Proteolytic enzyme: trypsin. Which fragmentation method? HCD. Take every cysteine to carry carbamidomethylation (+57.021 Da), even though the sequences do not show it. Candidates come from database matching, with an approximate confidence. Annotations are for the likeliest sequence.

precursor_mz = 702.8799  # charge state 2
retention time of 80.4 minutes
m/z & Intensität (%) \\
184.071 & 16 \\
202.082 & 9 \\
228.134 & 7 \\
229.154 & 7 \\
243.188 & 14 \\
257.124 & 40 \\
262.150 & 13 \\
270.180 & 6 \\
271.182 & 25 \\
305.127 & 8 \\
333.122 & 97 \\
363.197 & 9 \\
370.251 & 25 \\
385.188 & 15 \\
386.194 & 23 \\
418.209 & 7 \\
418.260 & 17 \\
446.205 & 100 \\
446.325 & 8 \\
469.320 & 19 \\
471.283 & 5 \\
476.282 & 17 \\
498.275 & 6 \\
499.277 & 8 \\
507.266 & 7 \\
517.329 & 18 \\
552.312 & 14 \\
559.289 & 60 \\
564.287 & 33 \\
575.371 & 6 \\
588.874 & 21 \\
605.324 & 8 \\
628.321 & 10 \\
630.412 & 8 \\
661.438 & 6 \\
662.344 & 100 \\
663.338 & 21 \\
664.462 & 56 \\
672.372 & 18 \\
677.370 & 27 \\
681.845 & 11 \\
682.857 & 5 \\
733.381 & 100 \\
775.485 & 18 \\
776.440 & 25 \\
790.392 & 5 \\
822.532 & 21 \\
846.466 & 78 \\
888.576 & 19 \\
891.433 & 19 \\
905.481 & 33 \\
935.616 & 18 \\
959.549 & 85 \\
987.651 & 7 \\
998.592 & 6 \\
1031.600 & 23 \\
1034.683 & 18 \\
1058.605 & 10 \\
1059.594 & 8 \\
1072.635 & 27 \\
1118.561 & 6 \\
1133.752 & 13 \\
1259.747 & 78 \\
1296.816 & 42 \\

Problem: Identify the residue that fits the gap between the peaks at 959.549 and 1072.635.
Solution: The two peaks differ by 113.086; this matches leucine or isoleucine (L/I), residue mass 113.084.

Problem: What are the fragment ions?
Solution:
y6: 662.344
b4: 446.205
y7: 733.381
b3: 333.122
y9: 959.549
y8: 846.466
b5: 559.289
y10: 1072.635
b6: 672.372
y4: 476.282
b2-H2O: 184.071
y2: 262.150
y3: 363.197
b2: 202.082
y5: 605.324
a3: 305.127
a4: 418.209

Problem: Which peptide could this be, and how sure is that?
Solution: [+43.0058]-TGMILLAGEITSR (0.99)